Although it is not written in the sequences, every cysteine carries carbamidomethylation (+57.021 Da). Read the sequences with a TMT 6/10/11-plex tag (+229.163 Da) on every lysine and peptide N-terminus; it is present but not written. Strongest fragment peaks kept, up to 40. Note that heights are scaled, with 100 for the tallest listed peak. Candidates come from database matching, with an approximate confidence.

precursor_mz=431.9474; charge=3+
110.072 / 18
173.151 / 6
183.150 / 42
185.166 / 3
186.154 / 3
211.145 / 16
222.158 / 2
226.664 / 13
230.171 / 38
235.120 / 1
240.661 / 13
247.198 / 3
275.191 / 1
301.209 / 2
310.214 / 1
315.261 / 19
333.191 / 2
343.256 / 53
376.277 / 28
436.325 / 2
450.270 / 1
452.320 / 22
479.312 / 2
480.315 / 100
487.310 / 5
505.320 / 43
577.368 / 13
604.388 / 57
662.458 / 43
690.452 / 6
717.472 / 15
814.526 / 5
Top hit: LHPLVEK
Certainty: 0.99
PTMs: only the fixed ones
Calculated mass: 1292.8222 Da
Error: -1.4 ppm
Share of listed intensity explained: 93%
Cleavages seen: 6 of 6
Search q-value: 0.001
Source protein: 2-oxoglutarate dehydrogenase E1 component (odhA, Q59106)
Location: 576-582
Protein's organism: Cupriavidus necator
Precursor neutral mass: 1292.820 Da
Annotated peaks: 480.315 (b2), 604.388 (y3), 343.256 (b1), 505.320 (y2), 662.458 (a4), 183.150 (PL-CO internal), 230.171 (intact tag), 376.277 (y1), 452.320 (a2), 315.261 (a1), 110.072 (imm(H)), 211.145 (PL internal), 717.472 (y4), 240.661 (b2(2+)), 577.368 (b3), 690.452 (b4), 487.310 (y2-H2O), 814.526 (y5), 310.214 (PLV internal), 235.120 (HP internal)

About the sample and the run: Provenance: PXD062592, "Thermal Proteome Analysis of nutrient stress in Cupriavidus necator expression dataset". Sample from Cupriavidus necator H16. Experimental condition: strain: H16; material: cells. Peptides were generated by digestion with trypsin. Spectra were acquired on Q Exactive. Fragment peaks have been charge-reduced to 1+ wherever their charge could be determined.